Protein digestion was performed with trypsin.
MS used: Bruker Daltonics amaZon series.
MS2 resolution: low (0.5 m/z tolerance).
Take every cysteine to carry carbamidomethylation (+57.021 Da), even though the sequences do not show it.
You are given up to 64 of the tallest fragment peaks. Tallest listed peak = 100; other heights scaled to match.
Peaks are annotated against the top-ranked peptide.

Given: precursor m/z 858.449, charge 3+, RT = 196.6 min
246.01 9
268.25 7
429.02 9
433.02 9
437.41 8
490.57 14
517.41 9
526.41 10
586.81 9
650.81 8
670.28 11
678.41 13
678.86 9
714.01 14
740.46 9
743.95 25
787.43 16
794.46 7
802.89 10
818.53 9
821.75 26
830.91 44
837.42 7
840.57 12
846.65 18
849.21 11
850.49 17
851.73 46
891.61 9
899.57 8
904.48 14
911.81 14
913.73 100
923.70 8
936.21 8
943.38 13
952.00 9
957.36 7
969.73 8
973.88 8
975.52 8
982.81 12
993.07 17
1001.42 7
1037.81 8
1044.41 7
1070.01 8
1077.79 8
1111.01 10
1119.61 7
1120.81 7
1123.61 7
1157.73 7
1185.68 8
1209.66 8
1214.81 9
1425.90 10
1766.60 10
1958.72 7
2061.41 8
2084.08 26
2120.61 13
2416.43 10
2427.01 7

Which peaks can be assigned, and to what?
- 490.57: y4+
- 246.01: y4++
- 429.02: y8++
- 913.73: y9+ +G
- 891.61: y17++
- 678.41: b11++
- 743.95: b12++ +M
- 787.43: b13++ +S
- 830.91: b14++ +S
- 943.38: b17++ +GPA
- 993.07: b18++ +V
- 2084.08: b19+ +V
- 1157.73: b21++ +MV
- 982.81: y10-H2O+
- 268.25: b2-H2O+
- 975.52: b8-NH3+
- 850.49: b15-H2O++

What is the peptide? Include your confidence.
- ERPFFDSLTDFMSSGPAVVMVLK 0.99